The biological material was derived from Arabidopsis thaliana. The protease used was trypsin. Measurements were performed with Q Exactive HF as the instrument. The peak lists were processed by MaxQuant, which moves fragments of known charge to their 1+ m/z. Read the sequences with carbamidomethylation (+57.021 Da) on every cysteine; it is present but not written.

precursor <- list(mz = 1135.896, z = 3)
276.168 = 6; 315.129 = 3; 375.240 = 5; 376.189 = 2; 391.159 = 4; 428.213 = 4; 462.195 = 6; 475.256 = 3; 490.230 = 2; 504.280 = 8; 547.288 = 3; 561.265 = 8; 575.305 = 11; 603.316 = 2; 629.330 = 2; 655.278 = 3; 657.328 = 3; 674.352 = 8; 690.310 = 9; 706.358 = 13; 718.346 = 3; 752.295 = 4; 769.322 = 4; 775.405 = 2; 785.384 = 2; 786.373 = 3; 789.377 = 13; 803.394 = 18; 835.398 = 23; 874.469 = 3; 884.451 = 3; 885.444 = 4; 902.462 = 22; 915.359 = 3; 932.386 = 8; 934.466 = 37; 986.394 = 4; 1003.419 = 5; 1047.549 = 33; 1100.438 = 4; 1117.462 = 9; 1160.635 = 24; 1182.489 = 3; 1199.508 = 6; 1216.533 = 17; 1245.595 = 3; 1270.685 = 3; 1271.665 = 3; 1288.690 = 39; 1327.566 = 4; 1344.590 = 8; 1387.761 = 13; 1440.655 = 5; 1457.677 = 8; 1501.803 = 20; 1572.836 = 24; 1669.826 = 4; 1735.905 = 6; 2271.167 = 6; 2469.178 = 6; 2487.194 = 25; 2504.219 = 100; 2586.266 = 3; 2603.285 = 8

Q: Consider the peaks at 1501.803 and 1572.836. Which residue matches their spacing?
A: The spacing comes out at 71.033. That corresponds to alanine (A), residue mass 71.037.

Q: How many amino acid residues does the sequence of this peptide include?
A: The peptide is 31 residues long.

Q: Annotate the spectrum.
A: 276.168 y2 | 504.280 y4 | 706.358 y6 | 835.398 y7 | 934.466 y8 | 1047.549 y9 | 1160.635 y10 | 1288.690 y11 | 1387.761 y12 | 1501.803 y13 | 1572.836 y14 | 1735.905 y15 | 2504.219 y23 | 2603.285 y24 | 428.213 b4 | 674.352 b6 | 803.394 b7 | 902.462 b8 | 1270.685 y11-H2O | 1271.665 y11-NH3 | 2487.194 y23-NH3 | 2586.266 y24-NH3 | 657.328 b6-NH3 | 785.384 b7-H2O | 786.373 b7-NH3 | 884.451 b8-H2O | 874.469 a8 | 315.129 int ADQ | 376.189 int FVE | 391.159 int DQF | 462.195 int ADQF | 475.256 int FVEV | 490.230 int DQFV

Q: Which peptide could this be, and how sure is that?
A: IADQFVEVPGGTNNNNYANVQLIVEMAEVTR
Match confidence: 99%
Alternative assignments: none

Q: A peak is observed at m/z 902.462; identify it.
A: The m/z 902.462 peak is b8, meaning the first 8 residues (IADQFVEV), charge 1+.